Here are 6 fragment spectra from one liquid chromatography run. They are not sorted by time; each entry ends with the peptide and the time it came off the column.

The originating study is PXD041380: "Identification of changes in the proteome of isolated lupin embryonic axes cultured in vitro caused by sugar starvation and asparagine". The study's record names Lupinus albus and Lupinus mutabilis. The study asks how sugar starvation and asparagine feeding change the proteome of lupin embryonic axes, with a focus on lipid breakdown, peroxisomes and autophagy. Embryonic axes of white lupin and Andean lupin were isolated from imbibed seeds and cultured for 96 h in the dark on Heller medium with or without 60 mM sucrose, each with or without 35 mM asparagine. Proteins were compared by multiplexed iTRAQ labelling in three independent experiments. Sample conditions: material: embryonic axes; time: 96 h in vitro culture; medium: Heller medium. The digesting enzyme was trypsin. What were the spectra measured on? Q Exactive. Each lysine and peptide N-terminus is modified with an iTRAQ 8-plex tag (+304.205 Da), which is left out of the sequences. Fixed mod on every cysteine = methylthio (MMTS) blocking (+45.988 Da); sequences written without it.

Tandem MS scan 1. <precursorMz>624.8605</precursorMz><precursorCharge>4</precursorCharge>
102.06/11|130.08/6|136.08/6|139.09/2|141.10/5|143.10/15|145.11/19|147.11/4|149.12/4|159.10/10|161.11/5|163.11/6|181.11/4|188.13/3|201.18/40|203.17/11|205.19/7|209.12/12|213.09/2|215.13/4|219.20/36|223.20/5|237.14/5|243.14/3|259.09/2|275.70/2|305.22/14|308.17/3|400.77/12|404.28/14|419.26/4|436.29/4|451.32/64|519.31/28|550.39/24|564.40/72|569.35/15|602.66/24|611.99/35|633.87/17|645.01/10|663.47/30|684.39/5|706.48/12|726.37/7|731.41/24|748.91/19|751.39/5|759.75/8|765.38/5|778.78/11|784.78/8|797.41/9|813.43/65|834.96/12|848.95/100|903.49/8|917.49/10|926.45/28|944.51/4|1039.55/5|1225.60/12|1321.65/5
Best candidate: VDWKETQ[Deamidated]EAHVLK (99%)
Ion assignments: {"848.95": "b9²⁺", "564.40": "y2", "813.43": "b8²⁺", "451.32": "y1", "611.99": "b10³⁺", "663.47": "y3", "519.31": "b2", "748.91": "b7²⁺", "633.87": "b5²⁺", "569.35": "b4²⁺", "404.28": "b1", "400.77": "y4²⁺", "645.01": "b11³⁺", "917.49": "b10²⁺", "684.39": "b6²⁺", "436.29": "y5²⁺", "308.17": "internal AHV", "259.09": "internal Q[Deamidated]E"}
RT: 67.8 min

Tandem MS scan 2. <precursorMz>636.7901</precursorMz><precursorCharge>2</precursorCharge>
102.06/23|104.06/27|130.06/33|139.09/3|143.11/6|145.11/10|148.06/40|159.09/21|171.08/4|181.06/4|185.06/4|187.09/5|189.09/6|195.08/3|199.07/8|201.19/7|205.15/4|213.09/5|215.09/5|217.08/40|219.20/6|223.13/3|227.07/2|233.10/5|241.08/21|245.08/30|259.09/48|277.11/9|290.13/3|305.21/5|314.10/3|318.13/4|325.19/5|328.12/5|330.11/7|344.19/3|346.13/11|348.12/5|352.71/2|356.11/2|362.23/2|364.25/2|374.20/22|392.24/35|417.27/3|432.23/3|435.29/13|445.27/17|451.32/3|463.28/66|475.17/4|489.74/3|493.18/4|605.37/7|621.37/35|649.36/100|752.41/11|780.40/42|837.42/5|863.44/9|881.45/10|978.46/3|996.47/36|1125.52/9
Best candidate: SAWMTDEE (99%)
Ion assignments: {"649.36": "b3", "463.28": "b2", "259.09": "y2-H2O", "780.40": "b4", "148.06": "y1", "996.47": "b6", "621.37": "a3", "245.08": "internal DE", "159.09": "imm W", "445.27": "b2-H2O", "435.29": "a2", "346.13": "internal TDE", "752.41": "a4", "881.45": "b5", "277.11": "y2", "1125.52": "b7", "863.44": "b5-H2O", "330.11": "internal MTD-H2O", "348.12": "internal MTD", "328.12": "internal TDE-H2O", "305.21": "cleaved tag", "233.10": "internal MT", "318.13": "internal WM", "493.18": "y4", "475.17": "y4-H2O", "978.46": "b6-H2O", "290.13": "internal WM-CO", "364.25": "a1", "227.07": "internal DE-H2O"}
RT: 72.7 min

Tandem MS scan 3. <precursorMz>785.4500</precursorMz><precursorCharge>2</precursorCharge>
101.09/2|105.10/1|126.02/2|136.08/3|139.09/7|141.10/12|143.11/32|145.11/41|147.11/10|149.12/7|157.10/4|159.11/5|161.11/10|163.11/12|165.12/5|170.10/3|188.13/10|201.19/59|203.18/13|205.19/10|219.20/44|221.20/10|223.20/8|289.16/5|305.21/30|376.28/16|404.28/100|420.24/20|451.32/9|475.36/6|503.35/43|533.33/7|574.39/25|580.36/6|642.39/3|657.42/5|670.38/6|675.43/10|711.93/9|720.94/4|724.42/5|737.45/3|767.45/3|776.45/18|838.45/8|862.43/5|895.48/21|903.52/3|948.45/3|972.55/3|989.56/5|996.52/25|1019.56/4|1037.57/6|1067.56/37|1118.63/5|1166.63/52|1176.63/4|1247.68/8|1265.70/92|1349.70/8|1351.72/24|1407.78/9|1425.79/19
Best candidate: VVATGGGGSKE (90%)
Ion assignments: {"404.28": "b1", "1166.63": "y10", "503.35": "b2", "1067.56": "y9", "305.21": "cleaved tag", "996.52": "y8", "574.39": "b3", "895.48": "y7", "776.45": "p-H2O²⁺", "376.28": "a1", "675.43": "b4", "711.93": "b10²⁺", "838.45": "y6", "580.36": "y2", "475.36": "a2", "657.42": "b4-H2O", "724.42": "y4", "903.52": "b8", "972.55": "b9-H2O"}
RT: 26.4 min

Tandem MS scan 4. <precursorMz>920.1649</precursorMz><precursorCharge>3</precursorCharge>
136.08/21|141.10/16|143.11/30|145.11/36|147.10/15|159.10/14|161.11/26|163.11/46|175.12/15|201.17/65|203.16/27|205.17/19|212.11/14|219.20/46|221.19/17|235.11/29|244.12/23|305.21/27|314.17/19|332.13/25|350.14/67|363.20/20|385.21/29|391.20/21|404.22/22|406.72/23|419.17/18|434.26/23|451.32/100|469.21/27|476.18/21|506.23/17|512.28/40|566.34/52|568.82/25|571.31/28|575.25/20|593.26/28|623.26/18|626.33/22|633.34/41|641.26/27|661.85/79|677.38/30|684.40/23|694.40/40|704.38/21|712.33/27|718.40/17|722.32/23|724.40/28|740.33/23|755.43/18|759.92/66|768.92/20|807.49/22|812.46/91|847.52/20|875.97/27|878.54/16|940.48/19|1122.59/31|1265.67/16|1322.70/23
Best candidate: EHLEPNLEGLTVDEAIQN[Deamidated]K (99%)
Ion assignments: {"451.32": "y1", "661.85": "y9²⁺", "566.34": "y2", "694.40": "y3", "1122.59": "y7", "677.38": "y3-NH3", "571.31": "b2", "305.21": "cleaved tag", "684.40": "b3", "434.26": "b1", "1322.70": "y9", "807.49": "y4", "718.40": "y10²⁺", "878.54": "y5"}
RT: 89.0 min

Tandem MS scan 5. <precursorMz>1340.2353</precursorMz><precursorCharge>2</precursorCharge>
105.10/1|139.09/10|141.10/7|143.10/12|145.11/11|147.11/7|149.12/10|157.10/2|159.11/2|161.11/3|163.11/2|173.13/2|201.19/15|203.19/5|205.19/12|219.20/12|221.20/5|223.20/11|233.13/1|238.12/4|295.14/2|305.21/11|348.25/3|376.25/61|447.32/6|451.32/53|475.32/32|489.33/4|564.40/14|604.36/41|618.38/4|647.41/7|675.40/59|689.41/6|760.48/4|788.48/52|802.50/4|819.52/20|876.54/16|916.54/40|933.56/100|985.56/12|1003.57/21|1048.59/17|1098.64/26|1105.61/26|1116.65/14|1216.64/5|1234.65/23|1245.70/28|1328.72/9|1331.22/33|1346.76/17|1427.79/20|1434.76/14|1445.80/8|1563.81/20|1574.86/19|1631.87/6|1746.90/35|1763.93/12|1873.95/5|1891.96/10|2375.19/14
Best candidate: AVEAIQSIETVEGN[Deamidated]GGPGTIK (99%)
Ion assignments: {"933.56": "y7", "376.25": "b1", "675.40": "b4", "451.32": "y1", "788.48": "b5", "604.36": "b3", "916.54": "b6", "1746.90": "b14", "1331.22": "p-H2O²⁺", "475.32": "b2", "1245.70": "b9", "1105.61": "y9", "1098.64": "b8-H2O", "1234.65": "y10", "1003.57": "b7", "819.52": "y5", "1563.81": "y13", "1427.79": "b11-H2O", "1574.86": "b12", "1048.59": "y8", "876.54": "y6", "564.40": "y2", "1116.65": "b8", "1434.76": "y12", "985.56": "b7-H2O", "1763.93": "y15", "305.21": "cleaved tag", "1328.72": "b10-H2O", "447.32": "a2", "1631.87": "b13", "1216.64": "y10-H2O", "802.50": "y5-NH3", "760.48": "a5", "348.25": "a1"}
RT: 120.1 min

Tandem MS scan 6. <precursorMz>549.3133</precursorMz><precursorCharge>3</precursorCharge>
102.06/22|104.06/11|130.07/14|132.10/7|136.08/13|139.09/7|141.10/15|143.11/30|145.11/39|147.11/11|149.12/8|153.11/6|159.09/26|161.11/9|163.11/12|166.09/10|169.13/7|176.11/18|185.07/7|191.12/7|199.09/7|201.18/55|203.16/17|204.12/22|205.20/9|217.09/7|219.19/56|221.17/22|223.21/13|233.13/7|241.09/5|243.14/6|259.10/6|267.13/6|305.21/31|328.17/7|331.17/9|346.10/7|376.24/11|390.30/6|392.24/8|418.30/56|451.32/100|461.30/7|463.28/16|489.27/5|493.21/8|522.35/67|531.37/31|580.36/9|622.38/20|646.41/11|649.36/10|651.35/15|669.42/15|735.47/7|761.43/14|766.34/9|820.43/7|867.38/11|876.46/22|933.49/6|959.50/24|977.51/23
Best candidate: ILN[Deamidated]DDTFAK (99%)
Ion assignments: {"451.32": "y1", "522.35": "y2", "418.30": "b1", "305.21": "cleaved tag", "959.50": "b6-H2O", "977.51": "b6", "876.46": "b5", "669.42": "y3", "761.43": "b4", "646.41": "b3", "390.30": "a1"}
RT: 80.5 min